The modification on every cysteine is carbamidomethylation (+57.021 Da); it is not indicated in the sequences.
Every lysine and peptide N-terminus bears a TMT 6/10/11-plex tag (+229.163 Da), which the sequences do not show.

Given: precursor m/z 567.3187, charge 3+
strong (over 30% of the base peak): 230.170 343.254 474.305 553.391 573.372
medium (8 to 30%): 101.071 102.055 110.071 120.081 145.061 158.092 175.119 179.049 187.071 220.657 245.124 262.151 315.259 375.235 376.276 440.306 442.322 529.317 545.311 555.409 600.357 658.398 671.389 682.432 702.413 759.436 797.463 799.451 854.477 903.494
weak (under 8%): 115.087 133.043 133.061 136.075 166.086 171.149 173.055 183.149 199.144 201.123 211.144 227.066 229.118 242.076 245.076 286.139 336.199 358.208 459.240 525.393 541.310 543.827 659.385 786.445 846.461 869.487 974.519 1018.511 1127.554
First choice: IPIEDGSGEVVLSR
P(correct): 99%
Formula: C71[13C]4H127N18[15N]O25
Calculated mass: 1698.9355 Da
Mass error: -0.7 ppm
Share of listed intensity explained: 69%
Backbone bonds with an ion: 13 of 13
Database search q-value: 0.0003
Species: Homo sapiens
Neutral mass: 1698.934 Da
Peak identities: 102.055 imm(E) | 145.061 int. GS | 158.092 y1-NH3 | 171.149 int. VV-CO | 173.055 int. DG | 175.119 y1 | 183.149 int. PI-CO | 187.071 int. GE | 199.144 int. VV | 201.123 int. LS | 211.144 int. PI | 227.066 int. ED-H2O | 229.118 int. EV | 230.170 whole tag | 245.076 int. ED | 245.124 y2-NH3 | 262.151 y2 | 286.139 int. GEV | 315.259 a1 | 343.254 b1 | 358.208 y3-NH3 | 375.235 y3 | 440.306 b2 | 474.305 y4 | 525.393 a3 | 553.391 b3 | 573.372 y5 | 682.432 b4 | 702.413 y6 | 759.436 y7 | 797.463 b5 | 846.461 y8 | 854.477 b6 | 903.494 y9 | 1018.511 y10

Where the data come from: Taxon: Homo sapiens. The protein sample was treated with trypsin for digestion. The measurements used Q Exactive as the mass spectrometer and HCD for fragmentation.